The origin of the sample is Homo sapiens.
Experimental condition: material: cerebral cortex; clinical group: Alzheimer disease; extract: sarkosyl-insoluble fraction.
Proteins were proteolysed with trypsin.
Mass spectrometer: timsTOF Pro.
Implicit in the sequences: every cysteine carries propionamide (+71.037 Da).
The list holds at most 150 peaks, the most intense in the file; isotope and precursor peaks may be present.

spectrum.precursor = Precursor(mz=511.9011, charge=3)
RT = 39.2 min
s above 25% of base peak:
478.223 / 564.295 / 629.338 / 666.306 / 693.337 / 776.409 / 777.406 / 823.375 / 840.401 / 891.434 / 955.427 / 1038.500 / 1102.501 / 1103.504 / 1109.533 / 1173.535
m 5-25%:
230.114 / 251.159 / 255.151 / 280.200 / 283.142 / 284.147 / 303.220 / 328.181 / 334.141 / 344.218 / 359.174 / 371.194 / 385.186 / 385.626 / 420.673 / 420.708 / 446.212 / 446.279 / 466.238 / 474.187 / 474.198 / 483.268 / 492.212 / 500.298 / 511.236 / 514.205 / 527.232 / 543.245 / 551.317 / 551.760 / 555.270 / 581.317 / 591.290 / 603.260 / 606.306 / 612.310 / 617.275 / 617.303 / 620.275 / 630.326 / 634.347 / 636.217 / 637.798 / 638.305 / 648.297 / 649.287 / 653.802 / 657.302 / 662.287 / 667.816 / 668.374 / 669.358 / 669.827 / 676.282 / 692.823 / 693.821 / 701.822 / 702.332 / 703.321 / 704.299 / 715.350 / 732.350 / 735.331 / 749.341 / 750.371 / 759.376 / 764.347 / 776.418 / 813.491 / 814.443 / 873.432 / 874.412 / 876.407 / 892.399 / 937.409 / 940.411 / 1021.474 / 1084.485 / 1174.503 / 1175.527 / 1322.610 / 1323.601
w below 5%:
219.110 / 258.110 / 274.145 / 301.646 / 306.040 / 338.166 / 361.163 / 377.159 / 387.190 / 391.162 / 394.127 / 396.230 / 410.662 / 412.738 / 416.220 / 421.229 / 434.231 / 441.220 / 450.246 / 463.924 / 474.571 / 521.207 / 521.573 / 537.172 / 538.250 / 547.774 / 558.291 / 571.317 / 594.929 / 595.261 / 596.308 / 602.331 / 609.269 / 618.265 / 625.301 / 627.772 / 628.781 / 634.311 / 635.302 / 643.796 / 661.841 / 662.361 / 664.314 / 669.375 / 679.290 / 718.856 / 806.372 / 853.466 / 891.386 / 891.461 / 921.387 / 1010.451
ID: MAGTAFDFENM(ox)KR (99%)
PTMs: oxidation on M11 | Molecular formula: C65H100N18O21S2 | Monoisotopic mass: 1532.6752 Da | Mass error: +4.1 ppm | Share of listed intensity explained: 59% | Cleavages seen: 11 of 12 | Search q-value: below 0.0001 | From protein: Rab GDP dissociation inhibitor alpha (GDI1, P31150) | Neutral mass: 1532.681 Da | Residues whose order the peaks leave open: K12-R13
Peak labels: 303.220 = y2, 450.246 = y3, 564.295 = y4, 693.337 = y5, 840.401 = y6, 420.708 = y6++, 955.427 = y7, 478.223 = y7++, 1102.501 = y8, 551.760 = y8++, 1173.535 = y9, 637.798 = y10++, 666.306 = y11++, 701.822 = y12++, 500.298 = y4-CH4SO, 629.338 = y5-CH4SO, 338.166 = y5-H2O++, 776.409 = y6-CH4SO, 823.375 = y6-NH3, 891.434 = y7-CH4SO, 937.409 = y7-H2O, 1038.500 = y8-CH4SO, 1084.485 = y8-H2O, 543.245 = y8-NH3++, 1109.533 = y9-CH4SO, 634.311 = y11-CH4SO++, 657.302 = y11-H2O++, 669.827 = y12-CH4SO++, 692.823 = y12-H2O++, 676.282 = b7-H2O, 230.114 = int AGT, 334.141 = int AFD, 391.162 = int FEN, 638.305 = y10++ isotope, 1103.504 = y8 isotope